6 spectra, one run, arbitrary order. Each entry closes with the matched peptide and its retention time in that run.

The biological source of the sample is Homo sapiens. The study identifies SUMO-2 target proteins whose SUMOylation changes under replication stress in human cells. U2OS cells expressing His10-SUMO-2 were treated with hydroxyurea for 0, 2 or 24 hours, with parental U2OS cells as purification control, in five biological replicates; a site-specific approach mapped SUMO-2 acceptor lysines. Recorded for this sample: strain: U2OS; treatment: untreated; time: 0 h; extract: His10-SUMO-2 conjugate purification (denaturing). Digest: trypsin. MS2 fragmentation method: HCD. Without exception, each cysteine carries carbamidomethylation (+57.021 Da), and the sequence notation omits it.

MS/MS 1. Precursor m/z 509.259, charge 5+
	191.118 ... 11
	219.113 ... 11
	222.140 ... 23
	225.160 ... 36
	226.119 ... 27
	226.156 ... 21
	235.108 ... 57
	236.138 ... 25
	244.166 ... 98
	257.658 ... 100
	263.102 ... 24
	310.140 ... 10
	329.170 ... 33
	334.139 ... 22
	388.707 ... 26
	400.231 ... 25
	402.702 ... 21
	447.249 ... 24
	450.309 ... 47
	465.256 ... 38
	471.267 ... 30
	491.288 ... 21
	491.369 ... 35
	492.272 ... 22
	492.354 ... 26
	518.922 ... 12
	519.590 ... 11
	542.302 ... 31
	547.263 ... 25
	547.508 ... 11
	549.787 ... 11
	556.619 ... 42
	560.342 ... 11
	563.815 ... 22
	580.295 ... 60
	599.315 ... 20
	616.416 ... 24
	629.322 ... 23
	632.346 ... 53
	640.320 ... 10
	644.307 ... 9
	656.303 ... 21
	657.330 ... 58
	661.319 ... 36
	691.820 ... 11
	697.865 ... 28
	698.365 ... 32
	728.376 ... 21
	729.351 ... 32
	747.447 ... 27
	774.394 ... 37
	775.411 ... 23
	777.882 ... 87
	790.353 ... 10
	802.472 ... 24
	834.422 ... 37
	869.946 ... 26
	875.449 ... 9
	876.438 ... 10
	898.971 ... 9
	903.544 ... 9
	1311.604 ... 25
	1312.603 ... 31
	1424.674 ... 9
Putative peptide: RKDAADFAICMHAGRLDEQLPK (99%)
Ion assignments: 191.118 internal-FA-CO; 219.113 internal-FA; 226.156 y2-H2O; 235.108 internal-DF-CO; 236.138 b4(2+); 244.166 y2; 263.102 internal-DF; 329.170 b6(2+); 334.139 internal-ADF; 400.231 b3; 402.702 b7(2+); 471.267 b4; 518.922 y13(3+); 542.302 b5; 556.619 y14(3+); 563.815 y10(2+); 580.295 y15(3+); 629.322 y16(3+); 632.346 y11(2+); 657.330 b6; 697.865 y12(2+); 698.365 y12(2+)+i; 729.351 b19(3+); 777.882 y13(2+); 834.422 y14(2+); 869.946 y15(2+); 875.449 b8
RT (min): 50.4

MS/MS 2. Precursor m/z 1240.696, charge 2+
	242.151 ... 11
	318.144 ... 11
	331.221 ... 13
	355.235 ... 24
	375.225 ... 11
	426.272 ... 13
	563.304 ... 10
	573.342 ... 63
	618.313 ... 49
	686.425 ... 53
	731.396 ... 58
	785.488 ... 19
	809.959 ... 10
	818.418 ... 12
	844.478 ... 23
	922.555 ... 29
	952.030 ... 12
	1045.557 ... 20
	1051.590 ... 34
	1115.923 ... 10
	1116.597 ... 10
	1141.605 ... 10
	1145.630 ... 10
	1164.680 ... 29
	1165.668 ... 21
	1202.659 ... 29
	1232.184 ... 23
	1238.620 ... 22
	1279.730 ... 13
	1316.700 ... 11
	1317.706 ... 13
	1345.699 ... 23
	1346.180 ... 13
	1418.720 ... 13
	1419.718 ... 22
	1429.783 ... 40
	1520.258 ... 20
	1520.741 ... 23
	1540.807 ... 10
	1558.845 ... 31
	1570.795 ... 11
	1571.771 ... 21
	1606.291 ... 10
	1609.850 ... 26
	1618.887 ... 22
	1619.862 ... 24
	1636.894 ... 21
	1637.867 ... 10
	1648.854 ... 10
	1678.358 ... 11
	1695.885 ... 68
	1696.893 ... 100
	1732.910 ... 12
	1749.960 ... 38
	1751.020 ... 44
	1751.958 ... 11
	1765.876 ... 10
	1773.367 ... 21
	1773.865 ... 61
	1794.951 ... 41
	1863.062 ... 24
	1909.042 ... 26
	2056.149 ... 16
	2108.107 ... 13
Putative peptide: AAVLAFLVHELNGSTLIINEIDK (99%)
Ion assignments: 242.151 b3; 355.235 b4; 375.225 y3; 426.272 b5; 573.342 b6; 618.313 y5; 686.425 b7; 731.396 y6; 785.488 b8; 809.959 b16-H2O(2+); 844.478 y7; 922.555 b9; 1051.590 b10; 1145.630 y10; 1164.680 b11; 1202.659 y11; 1232.184 prec-NH3(2+); 1316.700 y12; 1317.706 b13-H2O; 1429.783 y13; 1540.807 y14-H2O; 1558.845 y14; 1618.887 b16-H2O; 1619.862 b16-NH3; 1636.894 b16; 1695.885 y15; 1696.893 y15+i; 1749.960 b17; 1794.951 y16; 1863.062 b18; 2108.107 y19-H2O
RT (min): 101.7

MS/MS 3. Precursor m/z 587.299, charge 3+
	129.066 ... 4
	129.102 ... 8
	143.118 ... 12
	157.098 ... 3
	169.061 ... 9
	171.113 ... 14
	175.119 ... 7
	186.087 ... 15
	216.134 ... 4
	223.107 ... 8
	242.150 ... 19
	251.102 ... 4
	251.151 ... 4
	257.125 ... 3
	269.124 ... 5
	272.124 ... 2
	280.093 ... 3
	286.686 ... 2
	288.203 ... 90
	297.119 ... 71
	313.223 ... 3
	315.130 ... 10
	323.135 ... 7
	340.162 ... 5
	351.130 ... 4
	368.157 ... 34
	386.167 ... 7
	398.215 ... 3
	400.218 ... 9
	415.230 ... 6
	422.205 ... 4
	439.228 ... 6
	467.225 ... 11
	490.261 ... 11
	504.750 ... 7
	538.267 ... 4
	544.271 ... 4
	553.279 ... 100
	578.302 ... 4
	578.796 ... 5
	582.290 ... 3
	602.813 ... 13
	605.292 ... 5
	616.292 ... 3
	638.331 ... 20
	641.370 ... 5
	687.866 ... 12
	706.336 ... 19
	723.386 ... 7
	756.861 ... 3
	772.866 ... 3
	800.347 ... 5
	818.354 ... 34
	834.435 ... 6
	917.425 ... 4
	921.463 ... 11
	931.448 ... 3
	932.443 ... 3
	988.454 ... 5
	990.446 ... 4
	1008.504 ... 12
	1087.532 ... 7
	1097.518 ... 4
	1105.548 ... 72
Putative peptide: EGQAVAVPSSKTDSDIR (99%)
Ion assignments: 143.118 internal-AV-CO; 169.061 b2-H2O; 171.113 internal-AV; 175.119 y1; 186.087 internal-GQ; 216.134 internal-SK; 242.150 internal-AVA; 257.125 internal-GQA; 272.124 internal-PSS; 288.203 y2; 297.119 b3-H2O; 315.130 b3; 368.157 b4-H2O; 386.167 b4; 400.218 internal-PSSK; 467.225 b5-H2O; 490.261 y4; 504.750 y9(2+); 538.267 b6-H2O; 544.271 y10-H2O(2+); 553.279 y10(2+); 578.302 b12(2+); 602.813 y11(2+); 605.292 y5; 616.292 internal-PSSKTD; 638.331 y12(2+); 687.866 y13(2+); 706.336 y6; 723.386 y14(2+); 834.435 y7; 921.463 y8; 1008.504 y9; 1087.532 y10-H2O; 1105.548 y10
RT (min): 32.1

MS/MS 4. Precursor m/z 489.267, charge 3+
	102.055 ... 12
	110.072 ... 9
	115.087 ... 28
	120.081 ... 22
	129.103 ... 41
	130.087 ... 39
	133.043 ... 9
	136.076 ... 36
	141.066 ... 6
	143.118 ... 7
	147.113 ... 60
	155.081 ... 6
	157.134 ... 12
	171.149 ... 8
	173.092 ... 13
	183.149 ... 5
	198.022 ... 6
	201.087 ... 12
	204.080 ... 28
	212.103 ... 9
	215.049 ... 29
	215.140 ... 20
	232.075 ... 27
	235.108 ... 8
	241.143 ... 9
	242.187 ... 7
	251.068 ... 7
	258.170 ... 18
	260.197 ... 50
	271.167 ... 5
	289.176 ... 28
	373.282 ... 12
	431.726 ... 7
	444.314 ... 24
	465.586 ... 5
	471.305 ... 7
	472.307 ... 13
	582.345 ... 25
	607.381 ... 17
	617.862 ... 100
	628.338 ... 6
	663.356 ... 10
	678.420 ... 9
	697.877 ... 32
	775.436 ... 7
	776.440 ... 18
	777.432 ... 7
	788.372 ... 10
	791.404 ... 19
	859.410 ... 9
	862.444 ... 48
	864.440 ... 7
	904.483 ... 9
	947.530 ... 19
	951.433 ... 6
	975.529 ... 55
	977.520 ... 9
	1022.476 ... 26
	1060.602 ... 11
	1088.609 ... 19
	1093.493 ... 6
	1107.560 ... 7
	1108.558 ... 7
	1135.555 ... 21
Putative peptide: ACALRDTAYAIIK (99%)
Ion assignments: 129.103 y1-H2O; 130.087 y1-NH3; 133.043 immonium C(cam); 136.076 immonium Y; 147.113 y1; 155.081 internal-TA-H2O; 173.092 internal-TA; 204.080 a2; 232.075 b2; 235.108 internal-AY; 242.187 y2-H2O; 260.197 y2; 373.282 y3; 444.314 y4; 465.586 y12(3+); 582.345 y10(2+); 607.381 y5; 617.862 y11(2+); 678.420 y6; 697.877 y12(2+); 788.372 b7; 859.410 b8; 1022.476 b9
RT (min): 51.7

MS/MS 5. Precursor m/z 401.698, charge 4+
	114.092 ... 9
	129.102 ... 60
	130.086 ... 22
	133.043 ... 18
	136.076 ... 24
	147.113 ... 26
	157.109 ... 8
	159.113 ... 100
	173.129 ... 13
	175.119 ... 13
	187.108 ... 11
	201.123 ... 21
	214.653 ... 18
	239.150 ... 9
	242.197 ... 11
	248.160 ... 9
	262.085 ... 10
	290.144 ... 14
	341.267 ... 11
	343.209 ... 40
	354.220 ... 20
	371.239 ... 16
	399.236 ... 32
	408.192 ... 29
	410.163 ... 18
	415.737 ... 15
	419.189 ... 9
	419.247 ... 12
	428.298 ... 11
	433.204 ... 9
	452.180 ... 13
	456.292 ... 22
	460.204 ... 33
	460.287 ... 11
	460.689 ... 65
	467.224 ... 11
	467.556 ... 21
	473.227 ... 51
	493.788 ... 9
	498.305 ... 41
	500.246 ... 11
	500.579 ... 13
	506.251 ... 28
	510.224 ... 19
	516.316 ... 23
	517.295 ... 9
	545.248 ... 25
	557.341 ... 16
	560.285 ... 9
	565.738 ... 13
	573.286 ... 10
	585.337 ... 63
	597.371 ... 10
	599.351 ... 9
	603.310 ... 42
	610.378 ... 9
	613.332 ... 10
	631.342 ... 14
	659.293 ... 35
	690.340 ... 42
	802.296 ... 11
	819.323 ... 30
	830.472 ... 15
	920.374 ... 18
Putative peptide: SVRIEVTCNHCTK (99%)
Ion assignments: 129.102 y1-H2O; 130.086 y1-NH3; 133.043 immonium C(cam); 147.113 y1; 159.113 a2; 173.129 internal-VT-CO; 187.108 b2; 201.123 internal-VT; 248.160 y2; 262.085 internal-TC; 343.209 b3; 399.236 internal-RIE; 408.192 y3; 410.163 y6(2+); 428.298 a4; 452.180 y7-NH3(2+); 456.292 b4; 460.689 y7(2+); 473.227 y11(3+); 498.305 internal-VRIE; 506.251 y12(3+); 510.224 y8(2+); 545.248 y4; 557.341 a5; 565.738 y9-H2O(2+); 585.337 b5; 659.293 y5; 802.296 y6-NH3; 819.323 y6; 920.374 y7
RT (min): 23.0

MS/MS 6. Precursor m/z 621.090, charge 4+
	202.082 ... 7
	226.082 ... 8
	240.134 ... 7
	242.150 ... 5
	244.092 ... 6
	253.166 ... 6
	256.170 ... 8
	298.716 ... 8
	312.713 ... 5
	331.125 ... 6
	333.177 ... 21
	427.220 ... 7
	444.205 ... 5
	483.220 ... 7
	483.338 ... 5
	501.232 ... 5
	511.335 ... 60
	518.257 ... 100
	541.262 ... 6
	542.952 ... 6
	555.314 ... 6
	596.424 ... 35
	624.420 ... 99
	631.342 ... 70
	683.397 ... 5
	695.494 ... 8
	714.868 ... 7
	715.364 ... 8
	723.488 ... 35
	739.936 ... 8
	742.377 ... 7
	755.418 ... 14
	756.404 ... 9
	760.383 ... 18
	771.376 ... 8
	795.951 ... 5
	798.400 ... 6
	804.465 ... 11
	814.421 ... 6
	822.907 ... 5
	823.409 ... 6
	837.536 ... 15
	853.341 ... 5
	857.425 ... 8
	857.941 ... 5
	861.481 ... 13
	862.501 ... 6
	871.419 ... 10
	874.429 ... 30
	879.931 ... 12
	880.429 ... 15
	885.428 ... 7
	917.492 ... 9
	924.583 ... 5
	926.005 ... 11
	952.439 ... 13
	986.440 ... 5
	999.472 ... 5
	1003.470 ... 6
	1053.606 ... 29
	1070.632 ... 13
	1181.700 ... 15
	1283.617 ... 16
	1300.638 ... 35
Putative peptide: LRLQIVNSEKPSLENELGQGEK (99%)
Ion assignments: 202.082 internal-NS; 226.082 internal-EN-H2O; 242.150 internal-LQ; 244.092 internal-EN; 253.166 b2-NH3; 256.170 b4(2+); 312.713 b5(2+); 331.125 internal-NSE; 333.177 y3; 427.220 internal-PSLE; 444.205 y4-NH3; 483.338 a4; 501.232 y5-NH3; 511.335 b4; 518.257 y5; 541.262 internal-PSLEN; 596.424 a5; 624.420 b5; 631.342 y6; 683.397 b12(2+); 695.494 a6; 714.868 y13(2+); 715.364 y13(2+)+i; 723.488 b6; 739.936 b13(2+); 742.377 y7-H2O; 760.383 y7; 795.951 b14-NH3(2+); 804.465 b14(2+); 822.907 y15(2+); 823.409 y15(2+)+i; 837.536 b7; 861.481 b15(2+); 871.419 y16-NH3(2+); 874.429 y8; 879.931 y16(2+); 880.429 y16(2+)+i; 917.492 b16-NH3(2+); 926.005 b16(2+); 986.440 y9-NH3; 1003.470 y9; 1053.606 b9; 1181.700 b10; 1283.617 y12-NH3; 1300.638 y12
RT (min): 53.8